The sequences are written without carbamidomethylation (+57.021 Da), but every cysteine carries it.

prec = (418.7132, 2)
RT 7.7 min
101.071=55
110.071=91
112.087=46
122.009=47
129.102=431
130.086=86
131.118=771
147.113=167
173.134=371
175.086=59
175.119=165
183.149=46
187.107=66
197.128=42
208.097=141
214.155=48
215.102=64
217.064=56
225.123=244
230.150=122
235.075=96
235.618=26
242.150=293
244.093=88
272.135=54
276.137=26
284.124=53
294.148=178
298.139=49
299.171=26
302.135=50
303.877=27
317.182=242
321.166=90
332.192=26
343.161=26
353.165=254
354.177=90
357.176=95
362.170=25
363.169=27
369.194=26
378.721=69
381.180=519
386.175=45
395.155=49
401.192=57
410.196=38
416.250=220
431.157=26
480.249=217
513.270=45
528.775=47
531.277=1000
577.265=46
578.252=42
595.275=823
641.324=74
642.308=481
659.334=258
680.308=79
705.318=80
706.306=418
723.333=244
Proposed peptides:
1) LQDVSM[Oxidation]K [99%]
Modified residues: oxidation on M6 | Elemental formula: C34H61N9O13S | Precursor error: +1.1 ppm | Cleavages seen: 6 of 6 | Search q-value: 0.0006 | Protein match: Dystrophin (DMD, P11532) | Protein positions: 1451-1457 | Taxon: Homo sapiens | Order not shown by the fragments: none
Peak assignments:
147.11,y1
294.15,y2
381.18,y3
480.25,y4
595.28,y5
298.14,y5²⁺
723.33,y6
362.17,y6²⁺
242.15,b2
357.18,b3
129.10,y1-H2O
130.09,y1-NH3
230.15,y2-CH4SO
276.14,y2-H2O
317.18,y3-CH4SO
363.17,y3-H2O
416.25,y4-CH4SO
531.28,y5-CH4SO
577.27,y5-H2O
578.25,y5-NH3
659.33,y6-CH4SO
705.32,y6-H2O
706.31,y6-NH3
353.17,y6-H2O²⁺
225.12,b2-NH3
214.16,a2
410.20,prec-NH3²⁺
284.12,DVS-H2O internal
302.14,DVS internal
343.16,QDV internal
101.07,Imm-Q

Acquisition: The sample was taken from Homo sapiens. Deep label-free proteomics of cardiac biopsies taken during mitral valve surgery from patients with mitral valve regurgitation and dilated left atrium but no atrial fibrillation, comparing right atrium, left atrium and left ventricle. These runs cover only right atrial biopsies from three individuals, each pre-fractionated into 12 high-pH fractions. Experimental condition: material: right atrium biopsy; clinical group: mitral valve regurgitation; fraction: 7. The peptides come from proteins digested with trypsin. The measurements used Q Exactive as the mass spectrometer and HCD for fragmentation.